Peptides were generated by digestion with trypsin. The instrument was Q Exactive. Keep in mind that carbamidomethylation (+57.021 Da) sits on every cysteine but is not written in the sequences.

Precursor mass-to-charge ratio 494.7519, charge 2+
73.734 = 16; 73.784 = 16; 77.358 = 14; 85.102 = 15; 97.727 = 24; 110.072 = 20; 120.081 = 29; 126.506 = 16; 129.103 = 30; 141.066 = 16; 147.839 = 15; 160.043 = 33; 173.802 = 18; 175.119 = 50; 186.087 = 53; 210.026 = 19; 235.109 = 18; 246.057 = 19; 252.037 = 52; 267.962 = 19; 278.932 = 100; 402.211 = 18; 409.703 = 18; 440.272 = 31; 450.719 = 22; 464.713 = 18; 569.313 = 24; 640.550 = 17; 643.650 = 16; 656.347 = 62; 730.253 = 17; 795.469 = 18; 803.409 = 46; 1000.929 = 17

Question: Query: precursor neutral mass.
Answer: 987.489 Da = 2 × (m/z − 1.00728).

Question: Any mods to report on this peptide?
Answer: No modification to report.

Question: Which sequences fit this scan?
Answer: {"ANFSEHKR": "secure"}

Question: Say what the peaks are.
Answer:
* 110.072 = imm H
* 120.081 = imm F
* 175.119 = y1
* 186.087 = b2
* 402.211 = y6²⁺
* 440.272 = y3
* 450.719 = y7-NH3²⁺
* 569.313 = y4
* 656.347 = y5
* 803.409 = y6

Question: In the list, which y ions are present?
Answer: y1, y3, y4, y5 and y6.

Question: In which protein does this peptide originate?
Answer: Large ribosomal subunit protein eL6 (RpL6, Q9V9W3), residues 101 to 108.

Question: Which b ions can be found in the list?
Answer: b2.

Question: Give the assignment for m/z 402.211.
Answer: The ion observed at m/z 402.211 is y6²⁺. It represents the last 6 residues (FSEHKR), charge 2+.